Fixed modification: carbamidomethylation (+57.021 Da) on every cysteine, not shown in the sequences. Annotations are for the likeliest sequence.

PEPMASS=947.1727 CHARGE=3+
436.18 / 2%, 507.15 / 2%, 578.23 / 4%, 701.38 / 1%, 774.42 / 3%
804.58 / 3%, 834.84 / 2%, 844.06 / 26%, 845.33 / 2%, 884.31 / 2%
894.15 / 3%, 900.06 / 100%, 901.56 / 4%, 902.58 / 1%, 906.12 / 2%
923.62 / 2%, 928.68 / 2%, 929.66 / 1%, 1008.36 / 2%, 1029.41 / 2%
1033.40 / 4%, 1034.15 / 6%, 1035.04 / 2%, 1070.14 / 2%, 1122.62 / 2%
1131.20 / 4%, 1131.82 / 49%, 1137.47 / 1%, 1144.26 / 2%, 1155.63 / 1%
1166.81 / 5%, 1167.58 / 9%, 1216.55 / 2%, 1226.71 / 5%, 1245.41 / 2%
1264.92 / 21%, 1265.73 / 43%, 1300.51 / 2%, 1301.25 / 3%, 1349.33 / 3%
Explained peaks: 578.23 -> b7, 774.42 -> b9, 844.06 -> y25+++, 900.06 -> y27+++ or y9, 906.12 -> b19++, 923.62 -> y28+++, 1029.41 -> y10, 1033.40 -> y20++, 1131.82 -> y22++, 1144.26 -> y11, 1167.58 -> y23++, 1226.71 -> b25++, 1264.92 -> y25++, 1300.51 -> y26++, 1349.33 -> y27++
Shortlist:
1. AAPAPVAPVPAPAKNELTDEQAEAIAAAR: very strong
Modifications: none; Molecular formula: C124H203N35O41; Calculated monoisotopic mass: 2838.4876 Da; Error: +3.1 ppm; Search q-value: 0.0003; Protein: Transcriptional regulator, TraR/DksA family (Amuc_0096, B2ULP7); Position in protein: 18-46; Taxon: Akkermansia muciniphila; Measured neutral mass: 2838.496 Da

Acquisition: The biological source of the sample is Akkermansia muciniphila ATCC BAA-835. The proteins were cleaved with trypsin. Mass spectrometer LTQ Orbitrap, fragmentation CID. Expect fragment mass errors of up to 0.5 m/z.